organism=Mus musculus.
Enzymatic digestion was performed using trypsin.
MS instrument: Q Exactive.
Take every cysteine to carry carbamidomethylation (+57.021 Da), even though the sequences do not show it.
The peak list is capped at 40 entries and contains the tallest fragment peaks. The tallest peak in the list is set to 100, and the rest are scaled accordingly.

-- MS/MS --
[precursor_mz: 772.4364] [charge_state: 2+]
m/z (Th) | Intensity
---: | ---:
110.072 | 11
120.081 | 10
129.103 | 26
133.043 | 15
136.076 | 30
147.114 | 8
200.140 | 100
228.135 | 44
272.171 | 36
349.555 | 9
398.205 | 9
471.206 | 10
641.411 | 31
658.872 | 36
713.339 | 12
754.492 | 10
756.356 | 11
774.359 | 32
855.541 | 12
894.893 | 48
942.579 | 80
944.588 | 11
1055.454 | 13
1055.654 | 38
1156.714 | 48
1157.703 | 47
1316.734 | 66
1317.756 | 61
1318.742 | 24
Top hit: NICTLSTIQKLPR
Assignment confidence: 99%
Calculated monoisotopic mass: 1542.8552 Da
Precursor error: +2.0 ppm
Matched intensity: 74%
Bonds covered: 8 of 12
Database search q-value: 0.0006
Protein: WD repeat domain phosphoinositide-interacting protein 1 (Wipi1, Q8R3E3)
Location: 316-328
Organism: Mus musculus
Fragment matches: a2 = 200.140; y8 = 942.579; y11 = 1316.734; y11+i = 1317.756; y10 = 1156.714; y10+i = 1157.703; b2 = 228.135; y9 = 1055.654; y11^2 = 658.872; y2 = 272.171; y5 = 641.411; y11+2i = 1318.742; immonium C(cam) = 133.043; y7 = 855.541; y6 = 754.492; b4-H2O = 471.206